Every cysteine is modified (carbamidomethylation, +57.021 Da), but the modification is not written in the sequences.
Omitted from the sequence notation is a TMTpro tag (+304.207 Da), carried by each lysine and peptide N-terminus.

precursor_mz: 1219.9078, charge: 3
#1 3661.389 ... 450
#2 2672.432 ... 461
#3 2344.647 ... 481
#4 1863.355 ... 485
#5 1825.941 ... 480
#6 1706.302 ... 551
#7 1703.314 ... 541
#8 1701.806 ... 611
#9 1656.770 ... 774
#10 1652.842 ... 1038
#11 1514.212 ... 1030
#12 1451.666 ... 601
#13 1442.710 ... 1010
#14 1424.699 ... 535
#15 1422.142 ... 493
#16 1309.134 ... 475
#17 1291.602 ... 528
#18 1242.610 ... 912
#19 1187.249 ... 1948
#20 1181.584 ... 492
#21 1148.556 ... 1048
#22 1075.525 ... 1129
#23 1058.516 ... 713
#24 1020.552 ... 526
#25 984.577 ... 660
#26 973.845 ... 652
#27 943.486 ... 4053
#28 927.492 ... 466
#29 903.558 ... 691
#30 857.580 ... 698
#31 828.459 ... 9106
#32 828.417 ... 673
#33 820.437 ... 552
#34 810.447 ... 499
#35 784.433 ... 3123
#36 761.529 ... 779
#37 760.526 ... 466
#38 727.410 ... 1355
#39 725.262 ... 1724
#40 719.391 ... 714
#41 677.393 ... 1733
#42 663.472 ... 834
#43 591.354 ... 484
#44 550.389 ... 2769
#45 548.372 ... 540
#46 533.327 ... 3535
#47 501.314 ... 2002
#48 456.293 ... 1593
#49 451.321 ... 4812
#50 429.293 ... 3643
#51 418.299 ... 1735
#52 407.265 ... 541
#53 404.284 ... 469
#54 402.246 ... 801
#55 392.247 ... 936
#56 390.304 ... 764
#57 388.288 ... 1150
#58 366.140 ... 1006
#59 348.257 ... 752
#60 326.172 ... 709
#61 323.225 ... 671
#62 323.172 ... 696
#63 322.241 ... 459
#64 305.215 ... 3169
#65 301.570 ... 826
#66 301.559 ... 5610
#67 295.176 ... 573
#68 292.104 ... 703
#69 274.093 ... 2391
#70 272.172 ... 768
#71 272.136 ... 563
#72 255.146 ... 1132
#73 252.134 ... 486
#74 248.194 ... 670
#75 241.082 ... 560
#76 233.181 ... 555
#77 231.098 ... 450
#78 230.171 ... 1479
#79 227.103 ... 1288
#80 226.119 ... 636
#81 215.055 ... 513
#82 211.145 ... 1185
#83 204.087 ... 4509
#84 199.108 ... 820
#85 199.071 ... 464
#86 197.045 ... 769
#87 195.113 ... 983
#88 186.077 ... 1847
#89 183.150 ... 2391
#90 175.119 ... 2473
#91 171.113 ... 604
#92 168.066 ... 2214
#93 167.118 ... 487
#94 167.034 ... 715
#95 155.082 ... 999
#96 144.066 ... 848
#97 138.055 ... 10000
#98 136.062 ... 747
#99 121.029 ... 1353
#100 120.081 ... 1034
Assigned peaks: no ion series assigned
Candidate peptides: none found

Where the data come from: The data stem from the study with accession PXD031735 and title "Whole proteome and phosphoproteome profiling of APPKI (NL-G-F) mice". The sample was taken from Mus musculus. Conditions of this sample: material: brain. The peptides result from digestion with trypsin. The measurements used Q Exactive HF as the mass spectrometer and HCD for fragmentation.